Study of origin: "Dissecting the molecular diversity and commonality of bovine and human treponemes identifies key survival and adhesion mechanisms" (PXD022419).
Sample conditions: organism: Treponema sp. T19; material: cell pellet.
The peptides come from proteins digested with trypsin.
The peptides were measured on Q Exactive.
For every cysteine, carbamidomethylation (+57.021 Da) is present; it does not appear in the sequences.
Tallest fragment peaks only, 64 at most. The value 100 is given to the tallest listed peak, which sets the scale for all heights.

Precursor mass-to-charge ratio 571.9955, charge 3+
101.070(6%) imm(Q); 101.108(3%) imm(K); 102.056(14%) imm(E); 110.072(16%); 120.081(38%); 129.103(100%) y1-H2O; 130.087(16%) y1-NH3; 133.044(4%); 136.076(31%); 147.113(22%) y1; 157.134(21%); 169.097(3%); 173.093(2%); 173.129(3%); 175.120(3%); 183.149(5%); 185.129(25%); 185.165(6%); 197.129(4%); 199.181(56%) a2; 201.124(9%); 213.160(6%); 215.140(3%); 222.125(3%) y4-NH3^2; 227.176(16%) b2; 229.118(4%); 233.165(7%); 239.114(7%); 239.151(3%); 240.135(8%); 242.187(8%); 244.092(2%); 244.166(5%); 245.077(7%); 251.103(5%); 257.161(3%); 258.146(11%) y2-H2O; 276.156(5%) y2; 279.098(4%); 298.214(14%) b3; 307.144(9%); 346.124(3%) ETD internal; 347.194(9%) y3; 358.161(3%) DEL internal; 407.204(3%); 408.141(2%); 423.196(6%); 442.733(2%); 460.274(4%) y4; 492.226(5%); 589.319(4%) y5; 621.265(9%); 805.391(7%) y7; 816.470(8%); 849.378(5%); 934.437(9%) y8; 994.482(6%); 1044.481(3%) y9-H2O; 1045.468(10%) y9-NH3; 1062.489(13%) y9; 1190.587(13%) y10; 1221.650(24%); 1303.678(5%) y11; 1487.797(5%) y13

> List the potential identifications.
ILALIKQETDELAEK
Estimated confidence: firm

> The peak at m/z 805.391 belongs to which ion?
m/z 805.391, ion y7, the last 7 residues (TDELAEK), charge 1+.

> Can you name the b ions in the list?
b2 and b3.